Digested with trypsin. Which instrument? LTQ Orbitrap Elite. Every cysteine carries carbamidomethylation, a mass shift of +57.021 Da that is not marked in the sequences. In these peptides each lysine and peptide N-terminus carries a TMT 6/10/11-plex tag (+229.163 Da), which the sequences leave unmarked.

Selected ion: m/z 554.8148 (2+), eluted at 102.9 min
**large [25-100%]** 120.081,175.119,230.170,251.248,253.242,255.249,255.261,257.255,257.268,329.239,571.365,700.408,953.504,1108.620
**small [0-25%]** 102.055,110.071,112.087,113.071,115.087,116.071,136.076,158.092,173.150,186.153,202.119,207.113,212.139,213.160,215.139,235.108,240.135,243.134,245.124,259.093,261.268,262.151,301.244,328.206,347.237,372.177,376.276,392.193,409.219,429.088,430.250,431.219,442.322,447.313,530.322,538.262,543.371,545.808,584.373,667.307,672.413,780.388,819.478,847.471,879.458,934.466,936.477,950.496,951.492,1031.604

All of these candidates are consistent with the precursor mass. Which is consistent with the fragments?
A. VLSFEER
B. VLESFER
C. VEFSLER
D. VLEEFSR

VLEEFSR (D).

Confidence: 99%
Peak assignments: immonium E = 102.055, immonium R-NH3 = 112.087, immonium F = 120.081, y1-NH3 = 158.092, y1 = 175.119, tag ion = 230.170, y2-NH3 = 245.124, y2 = 262.151, a1 = 301.244, b1 = 329.239, int LEE = 372.177, y3-NH3 = 392.193, y3 = 409.219, b2 = 442.322, y4 = 538.262, a3 = 543.371, precursor-H2O²⁺ = 545.808, b3 = 571.365, y5 = 667.307, a4 = 672.413, b4 = 700.408, y6 = 780.388, a5 = 819.478, b5 = 847.471, precursor = 1108.620